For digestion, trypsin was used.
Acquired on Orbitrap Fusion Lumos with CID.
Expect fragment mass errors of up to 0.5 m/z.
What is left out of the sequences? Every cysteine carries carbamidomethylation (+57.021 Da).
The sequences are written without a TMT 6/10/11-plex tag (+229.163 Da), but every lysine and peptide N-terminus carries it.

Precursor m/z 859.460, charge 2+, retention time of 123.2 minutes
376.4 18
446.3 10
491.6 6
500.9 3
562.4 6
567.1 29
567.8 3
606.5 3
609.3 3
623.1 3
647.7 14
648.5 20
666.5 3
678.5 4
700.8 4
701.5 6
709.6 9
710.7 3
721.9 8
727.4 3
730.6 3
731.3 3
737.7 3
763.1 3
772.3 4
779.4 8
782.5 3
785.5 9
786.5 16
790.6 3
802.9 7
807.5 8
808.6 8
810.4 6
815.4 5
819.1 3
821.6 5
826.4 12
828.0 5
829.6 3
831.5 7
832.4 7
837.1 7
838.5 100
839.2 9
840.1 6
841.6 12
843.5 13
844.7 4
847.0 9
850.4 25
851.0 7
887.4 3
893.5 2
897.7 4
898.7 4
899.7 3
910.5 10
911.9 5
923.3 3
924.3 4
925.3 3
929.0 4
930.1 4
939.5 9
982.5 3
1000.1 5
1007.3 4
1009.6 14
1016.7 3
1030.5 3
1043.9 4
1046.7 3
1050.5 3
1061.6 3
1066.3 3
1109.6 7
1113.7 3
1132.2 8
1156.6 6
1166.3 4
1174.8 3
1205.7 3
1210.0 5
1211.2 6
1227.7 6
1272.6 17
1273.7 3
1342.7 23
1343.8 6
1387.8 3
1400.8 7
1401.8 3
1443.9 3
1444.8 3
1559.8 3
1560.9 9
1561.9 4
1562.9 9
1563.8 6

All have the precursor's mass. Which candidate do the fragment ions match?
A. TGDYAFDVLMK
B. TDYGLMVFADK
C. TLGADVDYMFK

B

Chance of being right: 0.90
Identified fragments:
376.4: y1
446.3: b2
562.4: y3
609.3: b3
648.5: b4-H2O
666.5: b4
709.6: y4
710.7: y4+i
779.4: b5
790.6: y5-H2O
850.4: prec-H2O²⁺
910.5: b6
939.5: y6
1009.6: b7
1109.6: y8
1156.6: b8
1227.7: b9
1272.6: y9
1273.7: y9+i
1342.7: b10
1343.8: b10+i
1387.8: y10